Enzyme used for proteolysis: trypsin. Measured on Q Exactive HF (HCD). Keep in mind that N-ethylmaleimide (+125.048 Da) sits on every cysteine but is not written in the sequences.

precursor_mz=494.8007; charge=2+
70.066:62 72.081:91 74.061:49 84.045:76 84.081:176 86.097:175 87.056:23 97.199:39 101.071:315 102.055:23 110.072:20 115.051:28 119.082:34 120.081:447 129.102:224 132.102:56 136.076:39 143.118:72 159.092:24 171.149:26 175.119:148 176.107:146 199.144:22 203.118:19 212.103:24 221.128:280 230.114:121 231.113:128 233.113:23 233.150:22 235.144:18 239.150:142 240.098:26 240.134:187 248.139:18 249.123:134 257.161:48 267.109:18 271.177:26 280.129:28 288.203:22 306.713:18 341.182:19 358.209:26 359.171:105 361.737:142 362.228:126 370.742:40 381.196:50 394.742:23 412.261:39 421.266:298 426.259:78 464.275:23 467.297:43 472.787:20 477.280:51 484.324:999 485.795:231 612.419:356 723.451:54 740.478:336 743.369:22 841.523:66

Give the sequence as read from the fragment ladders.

The 2+ precursor at m/z 494.8007 corresponds to a neutral mass of 987.587 Da.

Reading the y ions from the C-terminus, with water plus a proton (19.018) as the start:
y1 175.119: +156.101 = R
y2 288.203: +113.084 = L/I
y4 484.324: +196.121 = possibly P + V (order not shown)
y5 612.419: +128.095 = K
y6 740.478: +128.059 = Q
y7 841.523: +101.045 = T
Mass difference, last y ion to MH+: 147.07 = F

Putting the steps together: FTQK[196.121 Da]LR. This is not a full sequence. Leu and Ile weigh the same, so both are written L.

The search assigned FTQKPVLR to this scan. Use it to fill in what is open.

196.121 = PV (calculated 196.121)
Calculated mass 987.587 Da; observed 987.587 Da.

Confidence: 99%
Ion assignments: 70.066: imm(P); 72.081: imm(V); 74.061: imm(T); 84.045: imm(Q-NH3); 84.081: imm(K-NH3); 86.097: imm(L/I); 101.071: imm(Q); 120.081: imm(F); 175.119: y1; 212.103: internal TQ-H2O; 221.128: a2; 230.114: internal TQ; 231.113: b2-H2O; 249.123: b2; 257.161: internal QK; 271.177: y2-NH3; 288.203: y2; 306.713: y5^2; 358.209: internal TQK; 359.171: b3-H2O; 362.228: y6-NH3^2; 370.742: y6^2; 412.261: y7-H2O^2; 421.266: y7^2; 467.297: y4-NH3; 484.324: y4; 485.795: p-H2O^2; 612.419: y5; 723.451: y6-NH3; 740.478: y6; 841.523: y7